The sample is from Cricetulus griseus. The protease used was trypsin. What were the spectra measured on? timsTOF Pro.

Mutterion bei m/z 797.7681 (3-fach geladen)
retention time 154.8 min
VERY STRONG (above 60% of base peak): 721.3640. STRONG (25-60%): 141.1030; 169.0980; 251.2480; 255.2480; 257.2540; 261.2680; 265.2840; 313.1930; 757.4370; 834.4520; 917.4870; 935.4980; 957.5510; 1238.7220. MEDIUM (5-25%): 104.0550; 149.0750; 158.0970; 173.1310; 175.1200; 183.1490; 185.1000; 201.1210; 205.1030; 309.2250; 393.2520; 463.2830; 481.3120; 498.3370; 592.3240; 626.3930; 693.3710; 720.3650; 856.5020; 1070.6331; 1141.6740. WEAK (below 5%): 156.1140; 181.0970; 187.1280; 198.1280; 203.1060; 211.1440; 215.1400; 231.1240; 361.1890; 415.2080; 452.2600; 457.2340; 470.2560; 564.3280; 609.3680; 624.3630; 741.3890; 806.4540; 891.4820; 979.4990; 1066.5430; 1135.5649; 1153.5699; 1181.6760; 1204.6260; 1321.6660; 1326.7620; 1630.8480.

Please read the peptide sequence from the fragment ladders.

Neutral precursor mass: 2390.282 Da, from m/z 797.7681 at charge 3+.

y ladder as read from the C-terminus, with water plus a proton (19.018) as the base:
y1 175.1200: +156.1022 = R
y? 498.3370: +323.2170 = residues not identified by this step
y? 626.3930: +128.0560 = Q
y? 757.4370: +131.0440 = M
y? 856.5020: +99.0650 = V
y? 957.5510: +101.0490 = T
y? 1070.6331: +113.0821 = L/I
y? 1141.6740: +71.0409 = A
y? 1238.7220: +97.0480 = P
Last y ion to MH+: 1152.57 = residues not identified by this step

Beginning at a proton (1.007), read the b ions from the N-terminus:
b2 463.2830: +462.2757 = a gap that fits A + S, or G + T, after taking off the terminal +304.21 (order open)
b3 592.3240: +129.0410 = E
b4 721.3640: +129.0400 = E
b5 834.4520: +113.0880 = L/I
b6 935.4980: +101.0460 = T
b7 1066.5430: +131.0450 = M
b8 1153.5699: +87.0269 = S
b10 1321.6660: +168.0961 = a gap that fits A + P (order open)

Putting the steps together: <gap 462.2757>EELTMSPALTVMQ<gap 323.2170>R. This is not a full sequence. L = Leu or Ile.

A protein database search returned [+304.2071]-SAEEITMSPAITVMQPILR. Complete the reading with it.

The gap of 462.2757 is [+304.2071]-SA, calculated 462.276.
The gap of 323.2170 is PIL, calculated 323.221.
Total: 2390.287 Da calculated, 2390.282 Da from the precursor.

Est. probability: 99%
Peak identities:
- y1, 175.1200
- y4, 498.3370
- y5, 626.3930
- y6, 757.4370
- y7, 856.5020
- y8, 957.5510
- y9, 1070.6331
- y10, 1141.6740
- y11, 1238.7220
- b2, 463.2830
- b3, 592.3240
- b4, 721.3640
- b5, 834.4520
- b6, 935.4980
- b7, 1066.5430
- b8, 1153.5699
- b10, 1321.6660
- y4-17, 481.3120
- y5-17, 609.3680
- y16-18^2+, 891.4820
- b6-18, 917.4870
- b8-18, 1135.5649
- a3, 564.3280
- a4, 693.3710
- a5, 806.4540
- int(PA-28), 141.1030
- int(PA), 169.0980
- int(PI-28), 183.1490
- int(TV), 201.1210
- int(PI), 211.1440
- int(IT), 215.1400
- immonium M, 104.0550